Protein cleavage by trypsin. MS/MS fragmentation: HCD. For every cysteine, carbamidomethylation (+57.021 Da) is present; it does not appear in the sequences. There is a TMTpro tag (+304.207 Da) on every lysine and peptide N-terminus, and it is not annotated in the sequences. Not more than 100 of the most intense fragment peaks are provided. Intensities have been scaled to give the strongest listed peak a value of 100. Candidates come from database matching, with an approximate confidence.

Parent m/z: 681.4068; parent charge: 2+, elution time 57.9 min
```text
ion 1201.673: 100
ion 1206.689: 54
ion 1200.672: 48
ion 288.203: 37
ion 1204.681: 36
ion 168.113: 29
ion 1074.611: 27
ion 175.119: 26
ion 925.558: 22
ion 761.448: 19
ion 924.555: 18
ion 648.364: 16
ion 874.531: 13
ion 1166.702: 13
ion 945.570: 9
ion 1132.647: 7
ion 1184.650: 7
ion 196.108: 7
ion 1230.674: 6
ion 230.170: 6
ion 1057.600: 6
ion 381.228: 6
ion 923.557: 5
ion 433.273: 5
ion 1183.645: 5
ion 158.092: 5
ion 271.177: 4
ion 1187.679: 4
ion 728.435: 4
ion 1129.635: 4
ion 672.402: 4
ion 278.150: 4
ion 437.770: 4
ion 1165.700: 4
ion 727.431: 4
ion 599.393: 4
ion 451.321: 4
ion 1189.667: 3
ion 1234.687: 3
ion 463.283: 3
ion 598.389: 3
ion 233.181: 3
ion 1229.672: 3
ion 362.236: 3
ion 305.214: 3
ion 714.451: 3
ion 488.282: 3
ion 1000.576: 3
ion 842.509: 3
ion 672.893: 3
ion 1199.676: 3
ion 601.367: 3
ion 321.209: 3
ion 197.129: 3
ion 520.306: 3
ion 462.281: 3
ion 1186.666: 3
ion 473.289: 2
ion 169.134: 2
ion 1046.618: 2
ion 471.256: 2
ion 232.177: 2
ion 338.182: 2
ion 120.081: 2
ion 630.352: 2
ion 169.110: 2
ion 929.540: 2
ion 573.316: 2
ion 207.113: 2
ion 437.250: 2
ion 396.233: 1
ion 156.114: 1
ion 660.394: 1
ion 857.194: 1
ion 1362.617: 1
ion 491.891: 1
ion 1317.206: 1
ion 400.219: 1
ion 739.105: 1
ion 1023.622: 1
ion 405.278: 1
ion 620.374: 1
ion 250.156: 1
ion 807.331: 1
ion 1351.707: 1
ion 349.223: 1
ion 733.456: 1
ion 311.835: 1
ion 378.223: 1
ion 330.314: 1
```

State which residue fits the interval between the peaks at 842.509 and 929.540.
A residue mass of 87.032, that of serine (S), matches the observed gap of 87.031.

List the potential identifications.
GASQIIAEIR (prob. 99%)

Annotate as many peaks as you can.
175.119  y1
288.203  y2
488.282  y4
601.367  y5
714.451  y6
842.509  y7
929.540  y8
1000.576  y9
362.236  b1
433.273  b2
520.306  b3
648.364  b4
761.448  b5
874.531  b6
945.570  b7
1074.611  b8
158.092  y1-NH3
271.177  y2-NH3
400.219  y3-NH3
471.256  y4-NH3
630.352  b4-H2O
405.278  a2
733.456  a5
1046.618  a8
672.402  precursor-H2O 2+
672.893  precursor-NH3 2+
305.214  tag ion

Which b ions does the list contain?
b1, b2, b3, b4, b5, b6, b7 and b8.

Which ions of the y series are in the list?
y1, y2, y4, y5, y6, y7, y8 and y9.

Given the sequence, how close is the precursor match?
A theoretical m/z of 681.4072 puts the error at -0.6 ppm.

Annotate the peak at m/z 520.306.
Identity of m/z 520.306: b3 - the first 3 residues (GAS), charge 1+.